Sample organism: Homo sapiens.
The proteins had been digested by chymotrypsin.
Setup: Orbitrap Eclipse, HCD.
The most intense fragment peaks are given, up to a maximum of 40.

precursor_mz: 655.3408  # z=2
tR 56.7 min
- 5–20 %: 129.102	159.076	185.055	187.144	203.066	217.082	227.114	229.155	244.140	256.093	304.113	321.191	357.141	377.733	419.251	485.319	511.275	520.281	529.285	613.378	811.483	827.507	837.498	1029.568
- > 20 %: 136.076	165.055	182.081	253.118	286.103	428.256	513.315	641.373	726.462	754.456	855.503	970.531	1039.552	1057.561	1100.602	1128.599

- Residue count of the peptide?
  Its length is 12 residues.

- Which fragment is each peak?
  182.081 is y1, 253.118 is y2, 244.140 is b2, 513.315 is b5, 641.373 is b6, 321.191 is b6++, 754.456 is b7, 377.733 is b7++, 855.503 is b8, 428.256 is b8++, 970.531 is b9, 1057.561 is b10, 529.285 is b10++, 1128.599 is b11, 227.114 is b2-NH3, 837.498 is b8-H2O, 419.251 is b8-H2O++, 1039.552 is b10-H2O, 520.281 is b10-H2O++, 485.319 is a5, 613.378 is a6, 726.462 is a7, 827.507 is a8, 1029.568 is a10, 1100.602 is a11, 159.076 is int SA, 185.055 is int DS-H2O, 203.066 is int DS, 217.082 is int TD, 286.103 is int TDS-H2O, 304.113 is int TDS, 136.076 is imm Y

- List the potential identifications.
  - SRIGVQLTDSAY	99%

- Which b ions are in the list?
  b2, b5, b6, b7, b8, b9, b10 and b11.

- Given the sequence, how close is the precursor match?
  Calculated m/z: 655.3410; error: -0.3 ppm.